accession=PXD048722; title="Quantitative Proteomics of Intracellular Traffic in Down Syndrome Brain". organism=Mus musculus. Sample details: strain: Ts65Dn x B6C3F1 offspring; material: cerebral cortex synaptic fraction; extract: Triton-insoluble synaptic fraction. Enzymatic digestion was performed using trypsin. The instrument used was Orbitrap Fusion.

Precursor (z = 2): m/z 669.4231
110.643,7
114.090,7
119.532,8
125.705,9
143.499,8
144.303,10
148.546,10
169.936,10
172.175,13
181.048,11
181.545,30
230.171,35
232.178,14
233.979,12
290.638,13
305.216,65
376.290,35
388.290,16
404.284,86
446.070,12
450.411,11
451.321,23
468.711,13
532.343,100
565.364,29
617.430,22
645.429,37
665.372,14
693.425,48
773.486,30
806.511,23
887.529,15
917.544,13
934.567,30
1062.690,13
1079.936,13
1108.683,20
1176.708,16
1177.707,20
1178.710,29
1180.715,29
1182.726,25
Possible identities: {"[+304.2071]-VQGALNK[+304.2071]": 0.80, "anything else": 0.20}
Measured neutral mass: 1336.832 Da
Interpreted peaks: 305.22 intact tag, 376.29 a1, 404.28 b1, 451.32 y1, 532.34 b2, 565.36 y2, 773.49 b5, 806.51 y5, 887.53 b6, 917.54 y6-17, 934.57 y6